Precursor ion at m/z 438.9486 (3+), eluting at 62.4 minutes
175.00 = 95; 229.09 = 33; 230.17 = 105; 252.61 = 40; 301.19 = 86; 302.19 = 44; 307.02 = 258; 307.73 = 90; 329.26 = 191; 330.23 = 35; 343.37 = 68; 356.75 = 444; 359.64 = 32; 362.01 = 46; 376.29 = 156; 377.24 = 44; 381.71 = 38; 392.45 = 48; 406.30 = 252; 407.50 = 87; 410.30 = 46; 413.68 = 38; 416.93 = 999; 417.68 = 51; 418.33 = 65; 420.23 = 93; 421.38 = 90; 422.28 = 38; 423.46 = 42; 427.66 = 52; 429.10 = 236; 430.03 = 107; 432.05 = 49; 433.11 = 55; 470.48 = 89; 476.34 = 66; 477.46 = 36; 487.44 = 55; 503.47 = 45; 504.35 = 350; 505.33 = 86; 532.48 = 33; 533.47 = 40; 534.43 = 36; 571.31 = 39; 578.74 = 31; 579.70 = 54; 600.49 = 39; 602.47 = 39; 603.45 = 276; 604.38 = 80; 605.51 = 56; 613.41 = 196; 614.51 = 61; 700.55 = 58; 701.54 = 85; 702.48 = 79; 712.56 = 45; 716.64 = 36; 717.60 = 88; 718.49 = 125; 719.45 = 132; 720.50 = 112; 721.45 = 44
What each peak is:
m/z 376.29: y1 +K(+229.16)
m/z 504.35: y2 +Q
m/z 603.45: y3 +V
m/z 420.23: y5(2+) +HV
m/z 476.34: b2 +(+229.16)-FV
m/z 613.41: b3 +H
m/z 712.56: b4 +V
m/z 356.75: b4(2+)
m/z 406.30: b5(2+) +V
m/z 505.33: y2 M+1
m/z 604.38: y3 M+1
m/z 614.51: b3 M+1
Proposed peptide: (+229.16)-FVHVVQK(+229.16) [very strong]
Modified residues: a TMT 6/10/11-plex tag on the N-terminus and a TMT 6/10/11-plex tag on K7
Error: +1.1 ppm
Cleavages seen: 5 of 6
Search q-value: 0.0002
Protein match: DUF3370 domain-containing protein (Synpcc7942_1482, Q31N57)
Residues: 454-460
Order not fixed by the main ion series: F1-V2

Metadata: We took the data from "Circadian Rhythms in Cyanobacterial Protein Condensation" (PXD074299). The sample material stems from Synechococcus elongatus PCC 7942 = FACHB-805. The sample: strain: PCC 7942; time: dusk; extract: insoluble pellet fraction. Digest: trypsin. Acquisition: CID on Orbitrap Fusion Lumos. Fragments were measured at unit resolution, so match them within 0.5 m/z.